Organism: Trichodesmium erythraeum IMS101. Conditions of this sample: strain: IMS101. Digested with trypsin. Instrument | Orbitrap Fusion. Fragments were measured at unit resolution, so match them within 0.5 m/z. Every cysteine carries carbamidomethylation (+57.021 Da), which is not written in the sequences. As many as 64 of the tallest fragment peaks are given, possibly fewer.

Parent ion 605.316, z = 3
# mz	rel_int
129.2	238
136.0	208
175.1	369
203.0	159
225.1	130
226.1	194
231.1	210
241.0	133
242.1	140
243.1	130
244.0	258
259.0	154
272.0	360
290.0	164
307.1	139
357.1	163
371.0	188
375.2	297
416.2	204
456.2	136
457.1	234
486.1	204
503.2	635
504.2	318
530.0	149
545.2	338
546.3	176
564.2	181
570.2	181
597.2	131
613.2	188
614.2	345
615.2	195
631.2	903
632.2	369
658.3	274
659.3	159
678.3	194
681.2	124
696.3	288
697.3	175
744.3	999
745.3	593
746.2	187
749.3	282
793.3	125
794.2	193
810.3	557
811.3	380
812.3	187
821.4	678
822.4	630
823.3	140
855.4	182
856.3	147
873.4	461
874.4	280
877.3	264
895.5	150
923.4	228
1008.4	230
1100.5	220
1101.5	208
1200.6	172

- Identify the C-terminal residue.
  It is arginine (R).

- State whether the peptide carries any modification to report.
  None.

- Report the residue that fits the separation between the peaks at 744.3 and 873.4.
  The observed gap, 129.1, agrees with the residue mass of glutamate (E), 129.0.

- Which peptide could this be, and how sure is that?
  1) EEIDKVNIEIQQAER [0.99]

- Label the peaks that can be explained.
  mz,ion
744.3,y6
631.2,y5
503.2,y4
745.3,y6 isotope
810.3,b7-H2O
873.4,y7
632.2,y5 isotope
175.1,y1
614.2,y5-NH3
375.2,y3
696.3,b6-H2O
874.4,y7 isotope
923.4,b8-H2O
1100.5,y9
231.1,a2
486.1,y4-NH3
613.2,y5-H2O
855.4,y7-H2O
259.0,b2
241.0,b2-H2O
597.2,b5-H2O

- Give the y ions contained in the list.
  y1, y3, y4, y5, y6, y7 and y9.

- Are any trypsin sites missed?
  The count is 1, after K5.